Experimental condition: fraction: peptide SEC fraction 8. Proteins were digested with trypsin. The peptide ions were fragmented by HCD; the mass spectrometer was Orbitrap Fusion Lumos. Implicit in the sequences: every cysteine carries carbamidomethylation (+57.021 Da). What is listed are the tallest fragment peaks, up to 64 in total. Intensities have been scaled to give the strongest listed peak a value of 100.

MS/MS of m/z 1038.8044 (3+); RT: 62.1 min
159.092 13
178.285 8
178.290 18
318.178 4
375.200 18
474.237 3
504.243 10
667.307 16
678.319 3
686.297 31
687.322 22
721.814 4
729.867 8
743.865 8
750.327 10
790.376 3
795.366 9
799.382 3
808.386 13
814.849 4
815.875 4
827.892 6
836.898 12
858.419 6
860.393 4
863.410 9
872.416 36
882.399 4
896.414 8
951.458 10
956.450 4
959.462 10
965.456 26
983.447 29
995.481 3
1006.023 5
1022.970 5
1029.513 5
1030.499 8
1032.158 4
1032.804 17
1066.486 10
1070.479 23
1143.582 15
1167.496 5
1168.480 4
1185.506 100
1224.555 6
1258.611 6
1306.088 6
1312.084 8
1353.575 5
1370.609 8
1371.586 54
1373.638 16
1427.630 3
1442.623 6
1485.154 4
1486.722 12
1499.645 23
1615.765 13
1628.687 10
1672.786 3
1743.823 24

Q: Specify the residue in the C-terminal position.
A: Lysine, written K.

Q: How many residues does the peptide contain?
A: Length: 30 residues.

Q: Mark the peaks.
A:
W immonium	159.092
y3	318.178
y4	375.200
b5-H2O	474.237
y5	504.243
y6	667.307
b14-H2O(2+)	678.319
y12(2+)	686.297
b14(2+)	687.322
y13(2+)	721.814
b15(2+)	743.865
y14(2+)	750.327
y7	795.366
b16-H2O(2+)	799.382
b16(2+)	808.386
y15(2+)	814.849
b17-H2O(2+)	827.892
b17(2+)	836.898
b9	860.393
b18-H2O(2+)	863.410
b18(2+)	872.416
y8	896.414
b19-H2O(2+)	956.450
b10	959.462
b19(2+)	965.456
y9	983.447
b20(2+)	1022.970
b11	1030.499
p-H2O(3+)	1032.804
b21(2+)	1066.486
y10	1070.479
b12	1143.582
y11-H2O	1167.496
y11-NH3	1168.480
y11	1185.506
b24(2+)	1224.555
b13	1258.611
b25(2+)	1306.088
y25(2+)	1312.084
y12-H2O	1353.575
b26(2+)	1370.609
y12	1371.586
b14	1373.638
b28(2+)	1427.630
y13	1442.623
b15	1486.722
y14	1499.645
b16	1615.765
y15	1628.687
b17	1672.786
b18	1743.823

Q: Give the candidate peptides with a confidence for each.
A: FGSSISGSHVAIDDIEGAWN(+0.98)SSTQYEGGNK 99%